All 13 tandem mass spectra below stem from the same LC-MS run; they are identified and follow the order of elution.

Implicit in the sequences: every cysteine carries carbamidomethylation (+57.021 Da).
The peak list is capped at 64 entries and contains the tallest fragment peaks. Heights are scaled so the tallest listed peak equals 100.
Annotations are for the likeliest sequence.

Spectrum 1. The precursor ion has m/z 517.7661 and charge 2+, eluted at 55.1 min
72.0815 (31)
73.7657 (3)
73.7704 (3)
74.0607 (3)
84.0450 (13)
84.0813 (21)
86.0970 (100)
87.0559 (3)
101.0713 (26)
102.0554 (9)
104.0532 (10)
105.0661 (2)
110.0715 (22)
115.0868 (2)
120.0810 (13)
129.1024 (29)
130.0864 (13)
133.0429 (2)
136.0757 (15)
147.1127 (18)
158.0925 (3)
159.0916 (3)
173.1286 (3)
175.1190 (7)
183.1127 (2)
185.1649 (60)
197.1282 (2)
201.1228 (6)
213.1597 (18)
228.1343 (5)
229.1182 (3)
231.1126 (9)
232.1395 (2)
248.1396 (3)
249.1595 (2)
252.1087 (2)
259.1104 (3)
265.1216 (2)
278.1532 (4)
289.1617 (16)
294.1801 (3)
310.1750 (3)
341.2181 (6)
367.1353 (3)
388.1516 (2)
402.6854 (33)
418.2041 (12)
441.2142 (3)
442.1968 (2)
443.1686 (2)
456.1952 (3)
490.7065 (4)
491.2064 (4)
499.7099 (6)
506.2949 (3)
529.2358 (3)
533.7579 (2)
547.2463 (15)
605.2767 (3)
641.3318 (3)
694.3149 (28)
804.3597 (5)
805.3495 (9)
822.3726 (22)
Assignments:
175.1190 y1
232.1395 y2
289.1617 y3
418.2041 y4
547.2463 y5
694.3149 y6
822.3726 y7
213.1597 b2
341.2181 b3
158.0925 y1-NH3
529.2358 y5-H2O
265.1216 y5-H2O 2+
804.3597 y7-H2O
805.3495 y7-NH3
402.6854 y7-H2O 2+
185.1649 a2
228.1343 int(VQ)
72.0815 imm V
84.0450 imm E-H2O
86.0970 imm L/I
101.0713 imm Q
102.0554 imm E
120.0810 imm F
Proposed peptides:
#1 LVQFEEGGR: firm
Explained intensity: 65%
Backbone bonds with an ion: 7 of 8
Measured neutral mass: 1033.518 Da

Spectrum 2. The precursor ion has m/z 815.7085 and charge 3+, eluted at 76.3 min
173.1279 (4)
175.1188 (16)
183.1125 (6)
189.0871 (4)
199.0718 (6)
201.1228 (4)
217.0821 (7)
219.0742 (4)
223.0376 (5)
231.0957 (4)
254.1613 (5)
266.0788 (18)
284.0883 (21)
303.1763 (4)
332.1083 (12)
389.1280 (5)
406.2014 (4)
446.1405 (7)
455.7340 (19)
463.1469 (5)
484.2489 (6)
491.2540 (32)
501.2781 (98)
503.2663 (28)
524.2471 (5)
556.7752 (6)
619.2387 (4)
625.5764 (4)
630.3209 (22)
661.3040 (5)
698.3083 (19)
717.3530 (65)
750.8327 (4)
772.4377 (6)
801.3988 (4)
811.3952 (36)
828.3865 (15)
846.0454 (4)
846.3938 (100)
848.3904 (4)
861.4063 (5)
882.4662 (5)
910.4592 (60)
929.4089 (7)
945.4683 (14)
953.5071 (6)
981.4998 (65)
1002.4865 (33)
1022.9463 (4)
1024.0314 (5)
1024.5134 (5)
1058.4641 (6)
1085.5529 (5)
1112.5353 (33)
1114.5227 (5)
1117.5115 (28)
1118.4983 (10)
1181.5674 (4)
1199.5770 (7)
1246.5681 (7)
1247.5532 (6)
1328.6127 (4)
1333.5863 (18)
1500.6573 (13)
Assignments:
175.1188 y1
303.1763 y2
501.2781 y4
630.3209 y5
717.3530 y6
846.3938 y7
945.4683 y8
1002.4865 y9
1117.5115 y10
1333.5863 y12
254.1613 b2
698.3083 b6
811.3952 b7
406.2014 b7 2+
910.4592 b8
455.7340 b8 2+
981.4998 b9
491.2540 b9 2+
1112.5353 b10
556.7752 b10 2+
1199.5770 b11
1328.6127 b12
1500.6573 b14
750.8327 b14 2+
484.2489 y4-NH3
828.3865 y7-H2O
1181.5674 b11-H2O
882.4662 a8
953.5071 a9
189.0871 int(SE-CO)
199.0718 int(SE-H2O)
217.0821 int(SE)
332.1083 int(SED)
389.1280 int(SEDG)
463.1469 int(MSED)
Proposed peptides:
#1 RPGEEEIVAMSEDGVESEPTQR: firm
Explained intensity: 80%
Backbone bonds with an ion: 16 of 21
Measured neutral mass: 2444.104 Da

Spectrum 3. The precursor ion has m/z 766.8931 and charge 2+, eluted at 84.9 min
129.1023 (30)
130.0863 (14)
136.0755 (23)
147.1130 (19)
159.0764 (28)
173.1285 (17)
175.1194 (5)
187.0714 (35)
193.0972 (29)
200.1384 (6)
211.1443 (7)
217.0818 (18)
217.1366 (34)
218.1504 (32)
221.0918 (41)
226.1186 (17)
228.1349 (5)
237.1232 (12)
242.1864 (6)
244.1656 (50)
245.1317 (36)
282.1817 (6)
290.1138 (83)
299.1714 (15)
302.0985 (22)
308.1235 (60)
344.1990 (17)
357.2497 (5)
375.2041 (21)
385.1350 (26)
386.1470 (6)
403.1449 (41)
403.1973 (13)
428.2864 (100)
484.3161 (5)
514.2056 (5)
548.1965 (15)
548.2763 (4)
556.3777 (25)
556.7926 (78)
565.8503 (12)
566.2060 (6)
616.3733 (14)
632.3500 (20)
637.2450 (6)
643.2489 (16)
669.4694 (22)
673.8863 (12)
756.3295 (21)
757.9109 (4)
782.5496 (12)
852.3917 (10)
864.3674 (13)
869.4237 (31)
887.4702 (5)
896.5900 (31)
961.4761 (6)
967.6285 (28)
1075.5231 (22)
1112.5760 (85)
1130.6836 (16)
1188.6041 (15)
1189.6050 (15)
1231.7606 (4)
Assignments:
147.1130 y1
244.1656 y2
357.2497 y3
887.4702 y7
1112.5760 y9
556.7926 y9 2+
221.0918 b2
308.1235 b3
129.1023 y1-H2O
130.0863 y1-NH3
548.2763 y9-NH3 2+
290.1138 b3-H2O
403.1973 b4-H2O
193.0972 a2
386.1470 int(PQC)
514.2056 int(PQCQ)
643.2489 int(PQCQE)
756.3295 int(PQCQEL)
136.0755 imm Y
Proposed peptides:
#1 GYSIPQCQELLPK: firm
Explained intensity: 41%
Backbone bonds with an ion: 7 of 12
Measured neutral mass: 1531.772 Da

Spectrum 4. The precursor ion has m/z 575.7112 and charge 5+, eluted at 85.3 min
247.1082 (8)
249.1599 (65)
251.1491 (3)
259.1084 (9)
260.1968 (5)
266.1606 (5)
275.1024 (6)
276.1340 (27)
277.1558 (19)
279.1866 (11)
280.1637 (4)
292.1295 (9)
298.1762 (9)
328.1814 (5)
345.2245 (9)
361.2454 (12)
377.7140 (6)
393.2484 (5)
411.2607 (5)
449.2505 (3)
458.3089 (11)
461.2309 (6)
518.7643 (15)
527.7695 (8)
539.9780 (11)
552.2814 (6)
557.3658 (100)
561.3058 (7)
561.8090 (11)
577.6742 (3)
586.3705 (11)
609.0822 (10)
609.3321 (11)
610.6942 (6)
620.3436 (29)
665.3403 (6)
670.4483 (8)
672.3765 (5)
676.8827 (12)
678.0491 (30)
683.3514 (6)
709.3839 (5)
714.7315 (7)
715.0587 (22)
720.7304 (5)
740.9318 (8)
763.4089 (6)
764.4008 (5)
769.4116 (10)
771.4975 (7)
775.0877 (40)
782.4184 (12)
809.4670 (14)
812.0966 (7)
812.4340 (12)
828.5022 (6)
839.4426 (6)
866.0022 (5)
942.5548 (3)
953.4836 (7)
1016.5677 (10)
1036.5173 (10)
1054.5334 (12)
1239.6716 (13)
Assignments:
345.2245 y3
458.3089 y4
586.3705 y5
828.5022 y7
1239.6716 y11
620.3436 y11 2+
676.8827 y12 2+
740.9318 y13 2+
809.4670 y14 2+
539.9780 y14 3+
866.0022 y15 2+
577.6742 y15 3+
610.6942 y16 3+
1016.5677 y18 2+
678.0491 y18 3+
720.7304 y19 3+
775.0877 y20 3+
277.1558 b2
552.2814 b4
249.1599 a2
251.1491 int(IH)
266.1606 int(HK)
276.1340 int(FQ)
292.1295 int(QY)
Proposed peptides:
#1 YIFQYQSDVIHKIPNEANKQIGLR: firm
Explained intensity: 46%
Backbone bonds with an ion: 14 of 23
Measured neutral mass: 2873.520 Da

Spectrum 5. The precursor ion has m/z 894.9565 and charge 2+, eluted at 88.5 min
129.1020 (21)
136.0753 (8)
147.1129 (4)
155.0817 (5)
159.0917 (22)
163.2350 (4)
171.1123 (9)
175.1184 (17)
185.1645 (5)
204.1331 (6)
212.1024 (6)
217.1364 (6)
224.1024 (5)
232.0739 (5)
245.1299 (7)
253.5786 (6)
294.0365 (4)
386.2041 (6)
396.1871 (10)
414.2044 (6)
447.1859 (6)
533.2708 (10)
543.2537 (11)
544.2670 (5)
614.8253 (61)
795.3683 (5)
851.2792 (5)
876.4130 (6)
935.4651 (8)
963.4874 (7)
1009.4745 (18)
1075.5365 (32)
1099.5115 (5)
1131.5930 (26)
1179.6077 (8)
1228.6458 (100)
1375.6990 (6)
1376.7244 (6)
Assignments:
175.1184 y1
963.4874 y8
1131.5930 y10
1228.6458 y11
614.8253 y11 2+
1375.6990 y12
414.2044 b5
396.1871 b5-H2O
543.2537 b6-H2O
171.1123 a2
386.2041 a5
155.0817 int(PG)
245.1299 int(FP)
Proposed peptides:
#1 TPGSAFPPAQNLNTAFR: good
Explained intensity: 56%
Backbone bonds with an ion: 5 of 16
Measured neutral mass: 1787.898 Da

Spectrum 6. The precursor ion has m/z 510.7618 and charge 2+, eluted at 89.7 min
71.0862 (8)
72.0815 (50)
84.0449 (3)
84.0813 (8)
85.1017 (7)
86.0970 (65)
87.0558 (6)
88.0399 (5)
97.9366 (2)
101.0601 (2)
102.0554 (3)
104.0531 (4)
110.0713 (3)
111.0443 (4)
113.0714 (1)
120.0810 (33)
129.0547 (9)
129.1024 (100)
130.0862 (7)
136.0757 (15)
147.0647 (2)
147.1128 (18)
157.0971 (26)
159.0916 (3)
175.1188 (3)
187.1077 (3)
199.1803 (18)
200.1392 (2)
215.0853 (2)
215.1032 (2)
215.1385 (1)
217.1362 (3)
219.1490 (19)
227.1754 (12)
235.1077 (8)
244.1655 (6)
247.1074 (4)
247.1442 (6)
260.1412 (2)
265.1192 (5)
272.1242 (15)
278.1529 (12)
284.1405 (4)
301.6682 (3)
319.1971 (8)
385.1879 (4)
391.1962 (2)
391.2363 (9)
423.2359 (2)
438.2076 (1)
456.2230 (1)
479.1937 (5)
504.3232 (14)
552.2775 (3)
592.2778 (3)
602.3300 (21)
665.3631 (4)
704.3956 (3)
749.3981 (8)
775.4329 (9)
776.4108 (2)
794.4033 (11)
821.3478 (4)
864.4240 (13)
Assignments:
147.1128 y1
319.1971 y3
602.3300 y5
301.6682 y5 2+
749.3981 y6
864.4240 y7
157.0971 b2
272.1242 b3
130.0862 y1-NH3
200.1392 y2-H2O
129.1024 a2
187.1077 int(VD-CO)
215.1032 int(VD)
284.1405 int(PW)
385.1879 int(PWT)
456.2230 int(PWTA)
72.0815 imm V
84.0813 imm K-NH3
88.0399 imm D
120.0810 imm F
159.0916 imm W
Proposed peptides:
#1 GVDFPWTAK: firm
Explained intensity: 52%
Backbone bonds with an ion: 5 of 8
Measured neutral mass: 1019.509 Da

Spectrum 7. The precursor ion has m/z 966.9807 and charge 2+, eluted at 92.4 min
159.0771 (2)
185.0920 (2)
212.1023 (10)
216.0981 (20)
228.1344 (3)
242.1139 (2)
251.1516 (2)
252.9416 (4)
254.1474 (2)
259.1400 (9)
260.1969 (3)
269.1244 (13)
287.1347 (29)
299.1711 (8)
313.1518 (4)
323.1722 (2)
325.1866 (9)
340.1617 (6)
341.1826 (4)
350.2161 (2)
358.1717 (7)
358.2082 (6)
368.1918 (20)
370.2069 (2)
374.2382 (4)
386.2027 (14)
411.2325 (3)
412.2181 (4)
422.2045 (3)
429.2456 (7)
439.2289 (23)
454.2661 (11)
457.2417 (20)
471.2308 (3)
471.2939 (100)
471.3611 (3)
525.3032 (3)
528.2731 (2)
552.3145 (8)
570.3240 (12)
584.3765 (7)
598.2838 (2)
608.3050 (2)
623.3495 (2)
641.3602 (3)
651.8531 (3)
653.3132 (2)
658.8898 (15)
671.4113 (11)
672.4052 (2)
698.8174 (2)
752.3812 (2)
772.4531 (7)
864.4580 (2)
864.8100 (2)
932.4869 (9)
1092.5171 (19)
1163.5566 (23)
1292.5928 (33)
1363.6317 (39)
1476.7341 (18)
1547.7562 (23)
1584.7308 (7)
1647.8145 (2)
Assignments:
260.1969 y2
374.2382 y3
471.2939 y4
584.3765 y5
671.4113 y6
772.4531 y7
932.4869 y8
1092.5171 y9
1163.5566 y10
1292.5928 y11
1363.6317 y12
1476.7341 y13
1547.7562 y14
159.0771 b2
216.0981 b3
287.1347 b4
386.2027 b5
457.2417 b6
570.3240 b7
641.3602 b8
454.2661 y4-NH3
269.1244 b4-H2O
368.1918 b5-H2O
439.2289 b6-H2O
552.3145 b7-H2O
623.3495 b8-H2O
259.1400 a4
358.2082 a5
429.2456 a6
212.1023 int(PN)
228.1344 int(NL)
299.1711 int(AGAV)
325.1866 int(LPN)
412.2181 int(SLPN)
Proposed peptides:
#1 SAGAVALAEACCTSLPNLK: firm
Explained intensity: 84%
Backbone bonds with an ion: 16 of 18
Measured neutral mass: 1931.947 Da

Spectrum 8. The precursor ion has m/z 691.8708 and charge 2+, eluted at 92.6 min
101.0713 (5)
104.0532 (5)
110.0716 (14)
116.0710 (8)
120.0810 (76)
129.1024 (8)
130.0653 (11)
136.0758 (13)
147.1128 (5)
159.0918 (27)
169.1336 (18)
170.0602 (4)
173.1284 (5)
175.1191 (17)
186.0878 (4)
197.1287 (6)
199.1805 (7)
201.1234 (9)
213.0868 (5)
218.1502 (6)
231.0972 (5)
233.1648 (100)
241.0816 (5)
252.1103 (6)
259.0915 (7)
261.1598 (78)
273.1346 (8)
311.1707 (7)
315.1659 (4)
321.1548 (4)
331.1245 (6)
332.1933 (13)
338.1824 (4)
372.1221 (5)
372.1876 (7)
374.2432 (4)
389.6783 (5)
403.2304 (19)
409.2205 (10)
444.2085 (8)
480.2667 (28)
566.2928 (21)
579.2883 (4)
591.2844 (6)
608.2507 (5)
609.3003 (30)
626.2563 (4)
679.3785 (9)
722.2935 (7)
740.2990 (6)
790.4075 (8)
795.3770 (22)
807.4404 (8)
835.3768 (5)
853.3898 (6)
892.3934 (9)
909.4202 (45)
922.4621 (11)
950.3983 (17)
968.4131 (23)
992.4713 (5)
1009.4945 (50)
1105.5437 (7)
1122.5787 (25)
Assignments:
147.1128 y1
218.1502 y2
332.1933 y3
403.2304 y4
566.2928 y5
679.3785 y6
807.4404 y7
922.4621 y8
1009.4945 y9
1122.5787 y10
261.1598 b2
374.2432 b3
129.1024 y1-H2O
201.1234 y2-NH3
315.1659 y3-NH3
790.4075 y7-NH3
992.4713 y9-NH3
1105.5437 y10-NH3
233.1648 a2
186.0878 int(AN)
331.1245 int(SDQ)
444.2085 int(ISDQ)
101.0713 imm Q
120.0810 imm F
136.0758 imm Y
Proposed peptides:
#1 FLISDQLYANAK: firm
Explained intensity: 54%
Backbone bonds with an ion: 10 of 11
Measured neutral mass: 1381.727 Da

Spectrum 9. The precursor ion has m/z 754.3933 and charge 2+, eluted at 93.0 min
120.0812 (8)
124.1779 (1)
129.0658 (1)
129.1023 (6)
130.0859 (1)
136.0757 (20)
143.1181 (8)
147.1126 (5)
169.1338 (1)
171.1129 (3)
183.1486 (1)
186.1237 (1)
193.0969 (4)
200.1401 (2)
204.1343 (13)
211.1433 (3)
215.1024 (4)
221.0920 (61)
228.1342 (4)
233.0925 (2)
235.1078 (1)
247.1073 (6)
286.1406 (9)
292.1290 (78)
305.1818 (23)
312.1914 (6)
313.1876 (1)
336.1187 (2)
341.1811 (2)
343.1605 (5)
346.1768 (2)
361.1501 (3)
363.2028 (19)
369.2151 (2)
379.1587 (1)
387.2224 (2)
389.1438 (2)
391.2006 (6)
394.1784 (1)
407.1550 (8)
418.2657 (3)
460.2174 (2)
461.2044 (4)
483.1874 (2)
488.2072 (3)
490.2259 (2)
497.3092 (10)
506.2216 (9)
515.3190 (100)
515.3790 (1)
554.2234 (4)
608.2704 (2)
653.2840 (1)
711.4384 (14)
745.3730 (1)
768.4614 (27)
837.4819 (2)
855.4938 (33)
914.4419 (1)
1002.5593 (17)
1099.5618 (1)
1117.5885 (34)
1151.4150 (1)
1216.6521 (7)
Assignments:
147.1126 y1
204.1343 y2
305.1818 y3
418.2657 y4
515.3190 y5
711.4384 y7
768.4614 y8
855.4938 y9
1002.5593 y10
1117.5885 y11
1216.6521 y12
221.0920 b2
292.1290 b3
391.2006 b4
506.2216 b5
129.1023 y1-H2O
130.0859 y1-NH3
186.1237 y2-H2O
497.3092 y5-H2O
837.4819 y9-H2O
193.0969 a2
363.2028 a4
129.0658 int(GA)
143.1181 int(AV-CO)
171.1129 int(AV)
183.1486 int(PL-CO)
211.1433 int(PL)
215.1024 int(VD)
228.1342 int(GAV)
235.1078 int(FS)
286.1406 int(AVD)
312.1914 int(PLT)
341.1811 int(SGPV)
343.1605 int(GAVD)
369.2151 int(PLTG)
407.1550 int(DFSG)
120.0812 imm F
136.0757 imm Y
Proposed peptides:
#1 YGAVDFSGPVPLTGK: firm
Explained intensity: 92%
Backbone bonds with an ion: 12 of 14
Measured neutral mass: 1506.772 Da

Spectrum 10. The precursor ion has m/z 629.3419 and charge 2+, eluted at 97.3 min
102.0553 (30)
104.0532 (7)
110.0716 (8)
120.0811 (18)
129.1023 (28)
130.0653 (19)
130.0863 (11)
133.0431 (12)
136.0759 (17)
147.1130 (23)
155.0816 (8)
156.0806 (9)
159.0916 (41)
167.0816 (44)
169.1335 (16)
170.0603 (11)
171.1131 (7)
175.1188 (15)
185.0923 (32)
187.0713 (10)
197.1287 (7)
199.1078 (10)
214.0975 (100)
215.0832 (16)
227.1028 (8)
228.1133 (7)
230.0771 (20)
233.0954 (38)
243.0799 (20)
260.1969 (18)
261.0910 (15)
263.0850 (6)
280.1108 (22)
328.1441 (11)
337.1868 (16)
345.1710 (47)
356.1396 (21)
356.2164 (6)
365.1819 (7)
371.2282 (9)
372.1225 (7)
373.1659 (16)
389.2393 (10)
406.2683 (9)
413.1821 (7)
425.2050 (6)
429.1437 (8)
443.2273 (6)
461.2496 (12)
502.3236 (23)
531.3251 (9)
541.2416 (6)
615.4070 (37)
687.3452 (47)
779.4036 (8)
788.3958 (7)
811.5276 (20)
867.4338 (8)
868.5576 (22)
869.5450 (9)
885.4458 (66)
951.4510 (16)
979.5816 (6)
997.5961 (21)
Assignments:
147.1130 y1
260.1969 y2
389.2393 y3
502.3236 y4
615.4070 y5
811.5276 y7
406.2683 y7 2+
868.5576 y8
997.5961 y9
261.0910 b2
129.1023 y1-H2O
130.0863 y1-NH3
371.2282 y3-H2O
979.5816 y9-H2O
243.0799 b2-H2O
372.1225 b3-H2O
429.1437 b4-H2O
102.0553 a1
233.0954 a2
356.2164 int(LLE)
104.0532 imm M
Proposed peptides:
#1 EMEGPVLLEIK: firm
Explained intensity: 32%
Backbone bonds with an ion: 8 of 10
Measured neutral mass: 1256.669 Da

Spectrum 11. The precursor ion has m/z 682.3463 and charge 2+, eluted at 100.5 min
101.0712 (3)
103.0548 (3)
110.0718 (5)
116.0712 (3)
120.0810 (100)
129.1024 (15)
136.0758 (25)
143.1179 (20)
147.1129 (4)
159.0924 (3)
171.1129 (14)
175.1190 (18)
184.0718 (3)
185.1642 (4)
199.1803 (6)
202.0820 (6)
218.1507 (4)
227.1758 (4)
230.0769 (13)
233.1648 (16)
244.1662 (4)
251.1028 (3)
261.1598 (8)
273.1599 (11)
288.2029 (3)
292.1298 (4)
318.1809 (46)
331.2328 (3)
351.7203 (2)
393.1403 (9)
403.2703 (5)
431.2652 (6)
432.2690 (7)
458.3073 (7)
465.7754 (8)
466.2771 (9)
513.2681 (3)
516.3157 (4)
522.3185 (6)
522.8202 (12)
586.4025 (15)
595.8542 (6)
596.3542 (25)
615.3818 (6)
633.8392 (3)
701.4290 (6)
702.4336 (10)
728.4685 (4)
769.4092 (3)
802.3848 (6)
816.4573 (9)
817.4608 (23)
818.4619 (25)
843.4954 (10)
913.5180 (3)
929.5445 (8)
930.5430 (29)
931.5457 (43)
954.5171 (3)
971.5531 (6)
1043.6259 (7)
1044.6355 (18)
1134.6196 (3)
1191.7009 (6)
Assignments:
147.1129 y1
218.1507 y2
331.2328 y3
516.3157 y5
615.3818 y6
728.4685 y7
843.4954 y8
971.5531 y9
1134.6196 y10
230.0769 b2
393.1403 b3
129.1024 y1-H2O
954.5171 y9-NH3
202.0820 a2
101.0712 imm Q
136.0758 imm Y
Proposed peptides:
#1 NDYQDIVNAIAK: good
Explained intensity: 17%
Backbone bonds with an ion: 9 of 11
Measured neutral mass: 1362.678 Da

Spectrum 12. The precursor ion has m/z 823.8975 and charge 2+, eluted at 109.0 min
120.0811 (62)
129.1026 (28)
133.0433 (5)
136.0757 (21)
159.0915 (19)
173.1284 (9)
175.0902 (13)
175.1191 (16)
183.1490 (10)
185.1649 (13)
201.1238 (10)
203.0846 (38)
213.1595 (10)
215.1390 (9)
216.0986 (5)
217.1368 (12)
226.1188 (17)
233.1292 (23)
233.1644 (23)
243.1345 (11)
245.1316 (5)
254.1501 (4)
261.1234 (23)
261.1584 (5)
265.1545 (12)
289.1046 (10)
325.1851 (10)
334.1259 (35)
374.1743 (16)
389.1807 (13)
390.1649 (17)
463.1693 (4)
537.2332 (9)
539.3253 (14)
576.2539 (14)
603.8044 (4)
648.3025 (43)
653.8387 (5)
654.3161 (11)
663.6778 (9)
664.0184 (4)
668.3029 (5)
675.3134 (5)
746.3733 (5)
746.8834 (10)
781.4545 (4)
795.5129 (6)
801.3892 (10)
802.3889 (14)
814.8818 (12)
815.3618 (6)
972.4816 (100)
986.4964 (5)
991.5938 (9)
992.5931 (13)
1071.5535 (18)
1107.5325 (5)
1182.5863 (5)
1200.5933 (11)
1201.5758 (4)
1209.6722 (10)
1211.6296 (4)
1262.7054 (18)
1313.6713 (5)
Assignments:
648.3025 y6
972.4816 y9
1071.5535 y10
1200.5933 y11
1313.6713 y12
203.0846 b2
334.1259 b3
576.2539 b5
675.3134 b6
129.1026 y1-H2O
1182.5863 y11-H2O
175.0902 a2
325.1851 int(PNL)
374.1743 int(MIE)
668.3029 int(PNLPMD)
Proposed peptides:
#1 AMMIEVPNLPMDASK: good
Explained intensity: 38%
Backbone bonds with an ion: 6 of 14
Measured neutral mass: 1645.780 Da

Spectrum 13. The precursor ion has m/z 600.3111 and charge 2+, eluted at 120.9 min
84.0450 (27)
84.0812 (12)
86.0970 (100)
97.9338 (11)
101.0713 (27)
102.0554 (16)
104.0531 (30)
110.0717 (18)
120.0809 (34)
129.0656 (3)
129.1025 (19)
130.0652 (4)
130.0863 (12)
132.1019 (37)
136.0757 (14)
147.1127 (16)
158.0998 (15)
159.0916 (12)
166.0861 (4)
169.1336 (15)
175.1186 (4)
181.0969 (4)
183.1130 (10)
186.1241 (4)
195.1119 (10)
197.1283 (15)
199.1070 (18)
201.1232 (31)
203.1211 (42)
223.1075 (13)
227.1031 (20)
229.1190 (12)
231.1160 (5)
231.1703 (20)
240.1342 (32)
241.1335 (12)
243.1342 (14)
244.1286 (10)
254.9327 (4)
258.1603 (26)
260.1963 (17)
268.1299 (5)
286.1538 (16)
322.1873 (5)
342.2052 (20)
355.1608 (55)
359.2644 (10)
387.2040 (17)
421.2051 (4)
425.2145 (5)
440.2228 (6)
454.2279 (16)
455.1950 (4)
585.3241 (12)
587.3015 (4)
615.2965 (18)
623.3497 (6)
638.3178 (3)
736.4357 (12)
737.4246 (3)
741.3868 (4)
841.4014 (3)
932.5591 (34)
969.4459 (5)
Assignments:
132.1019 y1
231.1703 y2
585.3241 y5
286.1538 b2
387.2040 b3
615.2965 b5
841.4014 b7
969.4459 b8
342.2052 y3-NH3
258.1603 a2
587.3015 a5
355.1608 int(PEQ)
454.2279 int(PEQV)
455.1950 int(PMPE)
84.0450 imm E-H2O
86.0970 imm L/I
101.0713 imm Q
102.0554 imm E
104.0531 imm M
159.0916 imm W
Proposed peptides:
#1 WVTPMPEQVL: firm
Explained intensity: 46%
Backbone bonds with an ion: 6 of 9
Measured neutral mass: 1198.608 Da

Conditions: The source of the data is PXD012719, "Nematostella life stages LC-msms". The biological material was derived from Nematostella vectensis. The study compares proteomes, especially toxin abundances, across life stages of the sea anemone Nematostella vectensis. Unfertilized eggs (4 replicates) were re-run separately from other stages to avoid carry-over of abundant adult toxins, and one adult female sample was re-run for comparability with the earlier dataset. Digestion protease: trypsin. The instrument was Q Exactive, and the fragmentation method was HCD.